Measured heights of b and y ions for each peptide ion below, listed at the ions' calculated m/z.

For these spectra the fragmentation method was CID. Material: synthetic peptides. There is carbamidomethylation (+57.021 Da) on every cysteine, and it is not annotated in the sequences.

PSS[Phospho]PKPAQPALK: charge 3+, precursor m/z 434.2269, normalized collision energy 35
147.113 4 [y1]
185.092 4 [b2]
214.647 3 [y4^2+]
260.197 2 [y2]
278.676 1 [y5^2+]
289.123 83 [b5^2+]
337.649 3 [b6^2+]
352.090 43 [b3]
362.721 100 [y7^2+]
373.168 7 [b7^2+]
426.769 3 [y8^2+]
428.287 97 [y4]
449.143 1 [b4]
475.295 55 [y9^2+]
485.723 4 [b9^2+]
521.242 11 [b10^2+]
556.345 3 [y5]
558.794 10 [y10^2+]
577.238 21 [b5]
602.310 9 [y11^2+]
627.382 5 [y6]
724.435 82 [y7]
873.387 3 [b8]

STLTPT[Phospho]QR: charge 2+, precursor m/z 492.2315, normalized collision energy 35
175.119 8 [y1]
189.087 5 [b2]
302.171 6 [b3]
303.178 6 [y2]
398.192 70 [y6^2+]
403.219 28 [b4]
448.716 9 [y7^2+]
484.192 100 [y3]
500.271 2 [b5]
581.244 46 [y4]
681.286 2 [b6]
682.292 22 [y5]
795.376 7 [y6]
809.344 4 [b7]

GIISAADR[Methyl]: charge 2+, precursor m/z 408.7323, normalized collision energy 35
171.113 22 [b2]
189.135 2 [y1]
284.197 47 [b3]
304.162 9 [y2]
323.680 92 [y6^2+]
371.229 21 [b4]
375.199 54 [y3]
442.266 23 [b5]
446.236 31 [y4]
513.303 6 [b6]
533.268 100 [y5]
628.330 2 [b7]
646.352 67 [y6]

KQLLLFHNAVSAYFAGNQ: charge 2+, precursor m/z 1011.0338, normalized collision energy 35
370.245 3 [b3]
389.178 3 [y4]
483.329 5 [b4]
533.314 2 [b9^2+]
536.246 11 [y5]
582.848 5 [b10^2+]
596.413 9 [b5]
626.364 2 [b11^2+]
639.797 2 [y12^2+]
661.883 5 [b12^2+]
699.310 18 [y6]
713.331 6 [y13^2+]
743.481 26 [b6]
770.347 6 [y7]
816.948 28 [b14^2+]
826.415 3 [y15^2+]
852.467 67 [b15^2+]
857.379 24 [y8]
880.540 43 [b7]
882.957 14 [y16^2+]
937.999 100 [b17^2+]
946.986 38 [y17^2+]
956.447 10 [y9]
994.583 33 [b8]
1027.484 2 [y10]
1065.620 16 [b9]
1141.527 5 [y11]
1164.689 52 [b10]
1251.721 15 [b11]
1278.586 12 [y12]
1322.758 27 [b12]
1425.655 11 [y13]
1485.821 39 [b13]
1538.739 7 [y14]
1632.890 20 [b14]
1651.823 5 [y15]
1703.927 5 [b15]
1760.948 5 [b16]
1764.907 2 [y16]
1874.991 1 [b17]

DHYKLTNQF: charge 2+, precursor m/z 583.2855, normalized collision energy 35
166.086 3 [y1]
253.093 81 [b2]
272.629 3 [b4^2+]
294.145 14 [y2]
329.171 3 [b5^2+]
408.188 19 [y3]
416.156 44 [b3]
436.717 12 [b7^2+]
457.243 5 [y7^2+]
500.746 100 [b8^2+]
509.235 53 [y4]
525.772 69 [y8^2+]
544.251 15 [b4]
622.320 10 [y5]
657.336 15 [b5]
750.414 41 [y6]
758.383 34 [b6]
872.426 25 [b7]
913.478 100 [y7]
1000.485 5 [b8]

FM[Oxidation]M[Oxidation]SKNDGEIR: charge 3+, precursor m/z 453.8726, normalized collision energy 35
175.119 7 [y1]
288.203 57 [y2]
295.111 20 [b2]
329.140 7 [b5^2+]
352.172 6 [y6^2+]
386.162 7 [b6^2+]
416.220 7 [y7^2+]
417.246 15 [y3]
442.146 35 [b3]
443.675 54 [b7^2+]
459.736 4 [y8^2+]
472.186 4 [b8^2+]
474.267 59 [y4]
529.179 11 [b4]
533.253 100 [y9^2+]
536.707 15 [b9^2+]
589.294 30 [y5]
593.249 7 [b10^2+]
606.771 56 [y10^2+]
657.273 15 [b5]
703.337 19 [y6]
771.316 2 [b6]

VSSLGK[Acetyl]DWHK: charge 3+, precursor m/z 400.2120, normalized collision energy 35
187.108 10 [b2]
235.629 1 [y3^2+]
406.706 5 [y6^2+]
463.248 5 [y7^2+]
506.764 100 [y8^2+]
550.280 93 [y9^2+]